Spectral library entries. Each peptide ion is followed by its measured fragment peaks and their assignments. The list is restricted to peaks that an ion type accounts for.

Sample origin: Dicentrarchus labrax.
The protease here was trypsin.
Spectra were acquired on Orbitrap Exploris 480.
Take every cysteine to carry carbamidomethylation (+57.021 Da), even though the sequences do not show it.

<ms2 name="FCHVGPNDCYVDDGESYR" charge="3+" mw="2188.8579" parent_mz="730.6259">
<mz>120.081 129.102 133.043 136.076 157.097 158.092 175.119 209.139 237.133 398.167 425.217 445.165 464.195 544.232 554.254 601.256 611.278 726.305 812.344 823.324 841.331 927.379 940.401 1087.402 1103.462 1250.480</mz>
<y>33 13 20 83 6 10 77 5 6 5 11 15 16 14 5 9 37 39 5 6 100 12 52 13 22 10</y>
<assignment>"imm F" "int(VG-CO)" "imm C(cam)" "imm Y" "int(VG)" "y1-NH3+" "y1+" "int(HV-CO)" "int(HV)" "b7-NH3++" "y3+" "b3+" "b8++" "b4+" "y4+" "b5+" "y5+" "y6+" "b7+" "y7-H2O+" "y7+" "b8+" "y8+" "b9+" "y9+" "b10+"</assignment>
</ms2>
Confidence: high, 99%

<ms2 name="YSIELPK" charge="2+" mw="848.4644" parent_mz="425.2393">
<mz>129.102 130.086 136.076 147.113 173.129 201.123 215.139 223.108 226.155 233.093 243.134 244.166 251.103 312.155 330.166 346.177 357.250 443.250 468.283 486.294 599.376 668.396 686.409</mz>
<y>5 2 100 6 4 6 1 19 6 1 4 49 7 2 10 1 9 2 2 8 14 1 30</y>
<assignment>"y1-H2O+" "y1-NH3+" "imm Y" "y1+" "int(SI-CO)" "int(SI)" "int(IE-CO)" "a2+" "y2-H2O+" "b2-H2O+" "int(IE)" "y2+" "b2+" "int(SIE-H2O)" "int(SIE)" "b3-H2O+" "y3+" "int(SIEL)" "y4-H2O+" "y4+" "y5+" "y6-H2O+" "y6+"</assignment>
</ms2>
Confidence: high, 99%

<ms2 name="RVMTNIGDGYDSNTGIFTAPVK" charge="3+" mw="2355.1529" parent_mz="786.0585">
<mz>120.081 129.102 130.086 136.076 147.113 169.133 197.128 202.083 216.097 279.098 336.120 343.234 347.135 387.218 414.271 488.266 515.320 602.307 662.388 687.400 715.391 772.415 832.492 887.440 933.541 944.461 1047.585 1107.522 1116.605 1117.583 1134.617 1222.548 1231.634 1232.605 1249.640 1309.581</mz>
<y>22 39 18 100 36 16 12 8 11 8 9 77 8 15 27 10 26 56 54 22 42 23 51 49 29 57 13 23 8 9 19 28 8 11 24 10</y>
<assignment>"b2-NH3++" "y1-H2O+" "y1-NH3+" "imm Y" "y1+" "int(PV-CO)" "int(PV)" "int(SN)" "int(TN)" "int(YD)" "int(DGY)" "y3+" "int(MTN)" "b3+" "y4+" "b4+" "y5+" "b5+" "y6+" "a6+" "b6+" "b7+" "y8+" "b8+" "y9+" "b9+" "y10+" "b10+" "y11-H2O+" "y11-NH3+" "y11+" "b11+" "y12-H2O+" "y12-NH3+" "y12+" "b12+"</assignment>
</ms2>
Confidence: high, 99%

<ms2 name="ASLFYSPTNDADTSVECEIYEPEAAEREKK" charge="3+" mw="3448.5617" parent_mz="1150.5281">
<mz>120.080 129.103 136.076 159.077 233.165 254.150 261.160 272.160 283.142 311.137 348.192 391.235 419.229 428.178 529.284 564.282 614.239 831.471 1057.562 1084.518 1142.035 1177.543 1186.595 1235.059 1292.080 1342.590 1349.677 1382.139 1391.139 1426.143 1434.654 1507.676 1516.177 1589.714</mz>
<y>25 7 21 7 10 98 10 28 13 13 12 24 25 9 16 9 15 11 62 13 8 27 16 10 11 14 21 11 100 16 82 10 32 8</y>
<assignment>"imm F" "y1-H2O+" "imm Y" "b2+" "int(LF-CO)" "b3-H2O+" "int(LF)" "b3+" "int(FY-CO)" "int(FY)" "int(SLF)" "a4+" "b4+" "int(PTND)" "y9++" "b5-H2O+" "int(PTNDAD)" "y7+" "y9+" "y18++" "y19++" "y20++" "y10+" "y21++" "y22++" "y23++" "y11+" "y24-H2O++" "y24++" "y25-NH3++" "y25++" "y26-NH3++" "y26++" "y27++"</assignment>
</ms2>
Confidence: high, 99%

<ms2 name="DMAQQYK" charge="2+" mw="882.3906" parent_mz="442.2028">
<mz>129.102 130.086 136.076 147.113 219.080 229.064 247.075 310.178 328.161 420.223 421.209 438.235 548.281 549.267 566.290 620.303 637.331</mz>
<y>46 14 16 27 100 7 21 16 17 7 13 9 9 17 15 11 84</y>
<assignment>"y1-H2O+" "y1-NH3+" "imm Y" "y1+" "a2+" "b2-H2O+" "b2+" "y2+" "int(AQQ)" "y3-H2O+" "y3-NH3+" "y3+" "y4-H2O+" "y4-NH3+" "y4+" "y5-NH3+" "y5+"</assignment>
</ms2>
Confidence: high, 98%